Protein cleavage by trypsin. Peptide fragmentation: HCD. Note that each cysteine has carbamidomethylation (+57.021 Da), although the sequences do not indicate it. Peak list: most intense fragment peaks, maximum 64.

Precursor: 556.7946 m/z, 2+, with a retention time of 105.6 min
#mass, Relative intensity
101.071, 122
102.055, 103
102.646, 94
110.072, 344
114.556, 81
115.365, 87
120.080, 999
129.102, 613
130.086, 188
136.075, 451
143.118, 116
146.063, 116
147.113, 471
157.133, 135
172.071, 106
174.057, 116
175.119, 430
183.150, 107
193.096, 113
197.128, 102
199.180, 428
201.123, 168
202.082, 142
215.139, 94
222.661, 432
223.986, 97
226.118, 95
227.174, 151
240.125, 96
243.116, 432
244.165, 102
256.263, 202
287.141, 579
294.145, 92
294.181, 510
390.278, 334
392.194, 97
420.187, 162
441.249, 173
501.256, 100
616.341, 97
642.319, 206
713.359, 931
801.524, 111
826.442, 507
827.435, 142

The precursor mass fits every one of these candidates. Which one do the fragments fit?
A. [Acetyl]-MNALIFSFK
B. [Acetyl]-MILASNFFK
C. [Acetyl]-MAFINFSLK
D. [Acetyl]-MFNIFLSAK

Answer: B ([Acetyl]-MILASNFFK). Ion matches (b and y): 3 for A, 8 for B, 2 for C and 2 for D.

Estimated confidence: 99%
Fragment assignments: 120.080 (imm. F); 713.359 (y6); 129.102 (y1-H2O); 287.141 (b2); 294.181 (y2); 826.442 (y7); 147.113 (y1); 199.180 (int IL-CO); 642.319 (y5); 130.086 (y1-NH3); 441.249 (y3); 420.187 (int ASNF); 227.174 (int IL); 202.082 (int SN); 146.063 (a1); 174.057 (b1)